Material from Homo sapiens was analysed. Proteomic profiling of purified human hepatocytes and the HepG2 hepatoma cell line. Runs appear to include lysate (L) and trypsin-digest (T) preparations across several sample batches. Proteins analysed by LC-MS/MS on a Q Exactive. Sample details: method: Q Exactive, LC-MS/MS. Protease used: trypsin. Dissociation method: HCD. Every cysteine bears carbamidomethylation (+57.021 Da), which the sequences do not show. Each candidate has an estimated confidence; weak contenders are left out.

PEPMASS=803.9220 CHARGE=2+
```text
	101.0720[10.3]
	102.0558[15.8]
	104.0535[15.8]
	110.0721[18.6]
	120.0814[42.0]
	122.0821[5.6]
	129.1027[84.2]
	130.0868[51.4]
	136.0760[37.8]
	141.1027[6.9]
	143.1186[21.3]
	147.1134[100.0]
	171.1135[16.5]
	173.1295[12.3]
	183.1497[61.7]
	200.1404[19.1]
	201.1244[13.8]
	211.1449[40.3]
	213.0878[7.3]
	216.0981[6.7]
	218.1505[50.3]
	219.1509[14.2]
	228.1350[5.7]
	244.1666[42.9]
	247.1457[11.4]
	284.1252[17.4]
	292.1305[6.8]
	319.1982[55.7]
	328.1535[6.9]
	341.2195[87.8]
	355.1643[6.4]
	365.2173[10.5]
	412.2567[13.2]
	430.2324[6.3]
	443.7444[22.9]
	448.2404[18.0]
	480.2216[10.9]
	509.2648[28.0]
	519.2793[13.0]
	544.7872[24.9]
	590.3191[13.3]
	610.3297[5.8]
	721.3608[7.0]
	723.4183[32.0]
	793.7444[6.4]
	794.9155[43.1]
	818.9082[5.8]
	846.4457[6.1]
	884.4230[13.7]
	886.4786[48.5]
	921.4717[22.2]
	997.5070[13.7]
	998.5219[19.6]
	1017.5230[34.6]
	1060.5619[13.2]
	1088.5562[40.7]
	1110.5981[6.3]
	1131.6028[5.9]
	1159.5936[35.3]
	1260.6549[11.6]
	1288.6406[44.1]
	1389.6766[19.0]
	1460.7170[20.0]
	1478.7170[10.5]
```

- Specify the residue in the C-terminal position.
  That is lysine (K).

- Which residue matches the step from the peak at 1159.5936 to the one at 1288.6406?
  The gap amounts to 129.0470; the matching residue is glutamate (E) at residue mass 129.0426.

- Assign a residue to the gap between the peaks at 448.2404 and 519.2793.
  Gap 71.0389: alanine (A), residue mass 71.0371.

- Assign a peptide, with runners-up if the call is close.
  (-17.03)-QTQRILYMAAETAK
Reliability: high, 99%

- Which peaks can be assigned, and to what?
  y1 = 147.1134; y2 = 218.1505; y3 = 319.1982; y4 = 448.2404; y5 = 519.2793; y6 = 590.3191; y7 = 721.3608; y8 = 884.4230; y9 = 997.5070; y10 = 1110.5981; b2 = 213.0878; b5 = 610.3297; b6 = 723.4183; b7 = 886.4786; b7 2+ = 443.7444; b8 = 1017.5230; b8 2+ = 509.2648; b9 = 1088.5562; b9 2+ = 544.7872; b10 = 1159.5936; b11 = 1288.6406; b12 = 1389.6766; b13 = 1460.7170; y1-H2O = 129.1027; y1-NH3 = 130.0868; y2-H2O = 200.1404; y2-NH3 = 201.1244; y4-H2O = 430.2324; b4-NH3 = 480.2216; a9 = 1060.5619; a10 = 1131.6028; precursor-H2O 2+ = 794.9155; imm. Q = 101.0720; imm. E = 102.0558; imm. M = 104.0535; imm. Y = 136.0760

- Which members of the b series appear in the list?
  b2, b5, b6, b7, b8, b9, b10, b11, b12 and b13.

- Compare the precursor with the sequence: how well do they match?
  +6.8 ppm, based on a calculated m/z of 803.9165.

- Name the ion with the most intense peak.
  At m/z 147.1134 the ion is y1, which denotes the last residue (K), charge 1+.

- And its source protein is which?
  Glycine N-acyltransferase (GLYAT, Q6IB77), residues 128 to 141.